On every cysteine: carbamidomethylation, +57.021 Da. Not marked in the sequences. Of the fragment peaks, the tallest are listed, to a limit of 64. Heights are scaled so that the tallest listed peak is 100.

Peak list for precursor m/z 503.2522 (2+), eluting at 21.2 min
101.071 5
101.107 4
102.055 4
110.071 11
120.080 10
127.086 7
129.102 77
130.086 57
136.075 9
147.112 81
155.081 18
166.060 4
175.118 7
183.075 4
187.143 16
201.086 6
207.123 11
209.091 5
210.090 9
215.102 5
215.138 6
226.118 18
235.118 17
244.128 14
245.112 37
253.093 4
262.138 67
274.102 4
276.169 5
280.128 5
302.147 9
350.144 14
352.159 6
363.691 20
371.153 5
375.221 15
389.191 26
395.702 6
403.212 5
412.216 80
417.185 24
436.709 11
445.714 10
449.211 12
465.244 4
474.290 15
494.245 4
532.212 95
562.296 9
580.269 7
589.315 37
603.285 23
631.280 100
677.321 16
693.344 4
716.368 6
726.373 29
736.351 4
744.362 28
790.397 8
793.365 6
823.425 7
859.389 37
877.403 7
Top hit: (-17.03)-QAPHDVIDK
Probability correct: 99%
PTMs: cyclisation to pyroglutamate on the N-terminus
Formula: C44H68N12O15
Mass error: -2.8 ppm
Share of listed intensity explained: 85%
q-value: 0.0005
Protein: Large ribosomal subunit protein uL11 (LOC116308597, A0A6P8J5F6)
Measured neutral mass: 1004.490 Da
Labelled peaks:
ion	m/z
imm Q	101.071
imm K	101.107
imm H	110.071
y1-H2O	129.102
y1-NH3	130.086
y1	147.112
a2	155.081
b2	183.075
internal-PH-CO	207.123
internal-DV	215.102
internal-PH	235.118
y2-H2O	244.128
y2-NH3	245.112
internal-HD	253.093
y2	262.138
b3	280.128
internal-PHD	350.144
internal-HDV	352.159
y6++	363.691
y3	375.221
a4	389.191
y7-H2O++	403.212
y7++	412.216
b4	417.185
internal-PHDV	449.211
internal-HDVI	465.244
y4	474.290
p-H2O++	494.245
b5	532.212
internal-PHDVI	562.296
y5	589.315
a6	603.285
b6	631.280
internal-PHDVID	677.321
a7	716.368
y6	726.373
b7	744.362
y7	823.425
b8	859.389

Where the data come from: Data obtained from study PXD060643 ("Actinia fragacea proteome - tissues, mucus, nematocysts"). In terms of species, the sample is from Actinia fragacea. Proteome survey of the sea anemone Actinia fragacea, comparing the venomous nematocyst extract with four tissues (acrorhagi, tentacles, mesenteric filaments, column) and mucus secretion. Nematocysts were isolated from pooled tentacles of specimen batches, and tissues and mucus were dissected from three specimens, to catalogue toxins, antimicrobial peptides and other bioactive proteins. Experimental condition: extract: SDT buffer protein extract, trypsin digest. Proteins were subjected to digestion with trypsin. Acquired on Q Exactive HF with HCD.